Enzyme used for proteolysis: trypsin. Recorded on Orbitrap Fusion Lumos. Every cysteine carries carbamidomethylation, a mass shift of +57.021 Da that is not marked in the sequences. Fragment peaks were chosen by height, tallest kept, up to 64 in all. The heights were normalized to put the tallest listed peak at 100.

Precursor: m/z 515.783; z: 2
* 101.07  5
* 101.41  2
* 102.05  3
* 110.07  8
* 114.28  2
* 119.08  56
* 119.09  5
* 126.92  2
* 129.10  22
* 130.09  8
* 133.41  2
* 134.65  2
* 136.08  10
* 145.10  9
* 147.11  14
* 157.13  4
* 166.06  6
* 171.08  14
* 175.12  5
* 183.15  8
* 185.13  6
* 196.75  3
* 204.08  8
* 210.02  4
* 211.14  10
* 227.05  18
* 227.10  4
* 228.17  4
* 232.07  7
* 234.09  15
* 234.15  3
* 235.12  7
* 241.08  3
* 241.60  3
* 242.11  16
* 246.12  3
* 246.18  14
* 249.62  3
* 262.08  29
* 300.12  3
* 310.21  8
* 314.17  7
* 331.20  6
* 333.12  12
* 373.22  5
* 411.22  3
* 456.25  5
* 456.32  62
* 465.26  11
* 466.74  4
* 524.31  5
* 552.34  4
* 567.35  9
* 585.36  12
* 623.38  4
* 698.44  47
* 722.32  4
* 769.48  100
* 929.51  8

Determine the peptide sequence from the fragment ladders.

For the precursor at m/z 515.783 in charge state 2+, the neutral mass is 1029.551 Da.

Stepping through the y ions from the C-terminus, beginning from water plus a proton (19.018):
y1 147.11: +128.09 = K
y2 246.18: +99.07 = V
y4 456.32: +210.14 = a gap consistent with L/I + P
y5 585.36: +129.04 = E
y6 698.44: +113.08 = L/I
y7 769.48: +71.04 = A
y8 929.51: +160.03 = C(+57.02)
Intact peptide (MH+) less the final y ion: 101.05 = T

Here is the b series, read from the N-terminus and starting from a proton (1.007):
b2 262.08: +261.07 = a gap consistent with C(+57.02) + T, or M(+15.99) + N
b3 333.12: +71.04 = A

From these steps alone: TCALE<gap 210.14>VK. L = Leu or Ile.

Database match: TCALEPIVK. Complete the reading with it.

- PI: calculated 210.137, observed 210.14
Its calculated mass is 1029.553 Da, and the precursor gives 1029.551.

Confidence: 99%
Marked peaks: 102.05 imm. E | 129.10 y1-H2O | 130.09 y1-NH3 | 147.11 y1 | 157.13 int(AL-CO) | 183.15 int(PI-CO) | 185.13 int(AL) | 204.08 int(CA-CO) | 211.14 int(PI) | 227.10 int(EP) | 228.17 y2-H2O | 232.07 int(CA) | 234.09 a2 | 246.18 y2 | 262.08 b2 | 310.21 int(PIV) | 314.17 int(ALE) | 333.12 b3 | 411.22 int(ALEP) | 456.25 y8-H2O²⁺ | 456.32 y4 | 465.26 y8²⁺ | 567.35 y5-H2O | 585.36 y5 | 698.44 y6 | 769.48 y7 | 929.51 y8